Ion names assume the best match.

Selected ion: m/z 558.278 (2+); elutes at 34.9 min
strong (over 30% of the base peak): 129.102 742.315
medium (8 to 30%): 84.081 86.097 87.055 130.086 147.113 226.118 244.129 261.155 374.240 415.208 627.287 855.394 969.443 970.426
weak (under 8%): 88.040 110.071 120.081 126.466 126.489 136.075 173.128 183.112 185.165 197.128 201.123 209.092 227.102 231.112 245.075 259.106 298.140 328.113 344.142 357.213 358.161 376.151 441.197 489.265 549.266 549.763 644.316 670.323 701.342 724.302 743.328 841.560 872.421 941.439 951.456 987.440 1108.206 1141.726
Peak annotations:
147.113  y(1)
261.155  y(2)
374.240  y(3)
489.265  y(4)
701.342  y(6)
259.106  b(2)
415.208  b(3)
627.287  b(5)
742.315  b(6)
855.394  b(7)
969.443  b(8)
129.102  y(1)-H2O
130.086  y(1)-NH3
244.129  y(2)-NH3
357.213  y(3)-NH3
724.302  b(6)-H2O
231.112  a(2)
549.266  precursor-H2O^2
549.763  precursor-NH3^2
328.113  PDD internal
344.142  DDL internal
441.197  PDDL internal
84.081  imm(K-NH3)
86.097  imm(L/I)
87.055  imm(N)
88.040  imm(D)
120.081  imm(F)
Putative peptide: [Gln->pyro-Glu]-QFRPDDLNK
Match confidence: 99%
Modifications: cyclisation to pyroglutamate on the N-terminus
Calculated mass: 1114.5407 Da
Cleavages seen: 6 of 8
From protein: N-acetyltransferase domain-containing protein (SMACR_03972, A0A8S8ZZJ8)
Protein positions: 6-14
Order taken from the database: Q1-F2, P4-D5

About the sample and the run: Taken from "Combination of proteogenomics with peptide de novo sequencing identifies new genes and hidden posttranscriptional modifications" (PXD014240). The specimen is from Sordaria macrospora. Conditions of this sample: strain: R19027 (wild type); genotype: wild type; genome: PRJNA391581; material: mycelium; time: 7 days; medium: BMM liquid medium; method: trypsin digestion, pH 8. Peptides were generated by digestion with trypsin.